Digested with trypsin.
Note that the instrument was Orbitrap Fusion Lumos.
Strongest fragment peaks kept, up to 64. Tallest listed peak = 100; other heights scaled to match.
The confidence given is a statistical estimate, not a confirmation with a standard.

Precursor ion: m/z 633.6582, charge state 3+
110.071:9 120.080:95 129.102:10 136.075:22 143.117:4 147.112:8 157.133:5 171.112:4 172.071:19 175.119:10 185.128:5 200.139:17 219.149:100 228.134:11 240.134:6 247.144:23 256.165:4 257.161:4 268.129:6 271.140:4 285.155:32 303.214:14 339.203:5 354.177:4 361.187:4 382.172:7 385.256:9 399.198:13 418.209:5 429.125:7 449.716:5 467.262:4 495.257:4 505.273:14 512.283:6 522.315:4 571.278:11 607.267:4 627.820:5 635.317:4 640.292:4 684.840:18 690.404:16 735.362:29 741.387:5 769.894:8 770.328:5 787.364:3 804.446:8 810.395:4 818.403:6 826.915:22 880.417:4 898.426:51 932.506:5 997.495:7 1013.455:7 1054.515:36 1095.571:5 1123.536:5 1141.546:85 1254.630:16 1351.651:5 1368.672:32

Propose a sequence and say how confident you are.
FVNGINISGVYTESDRK
Conf.: near certain, 99%

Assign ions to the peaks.
a2 = 219.149, imm(F) = 120.080, y10 = 1141.546, y7 = 898.426, y9 = 1054.515, int. NGI = 285.155, y12 = 1368.672, y6 = 735.362, b2 = 247.144, imm(Y) = 136.075, y15²⁺ = 826.915, int. NG = 172.071, y12²⁺ = 684.840, int. IN-CO = 200.139, y11 = 1254.630, y2 = 303.214, y4 = 505.273, int. NGIN = 399.198, int. IN = 228.134, y10²⁺ = 571.278, y1-H2O = 129.102, y1 = 147.112, y14²⁺ = 769.894, y8 = 997.495, y15-NH3²⁺ = 818.403, y10-H2O = 1123.536, y12-NH3 = 1351.651, y7²⁺ = 449.716, b4 = 418.209, y11²⁺ = 627.820, y13²⁺ = 741.387, y7-H2O = 880.417, int. GI = 171.112, int. GI-CO = 143.117, int. VNG = 271.140, b3 = 361.187
Probably mixed in: QSDDVLFYQNPAHPLR, charge 3, m/z 633.98; its peaks: y1 = 175.119, y3 = 385.256, y4 = 522.315, y6 = 690.404, y7 = 804.446, y8 = 932.506, y9 = 1095.571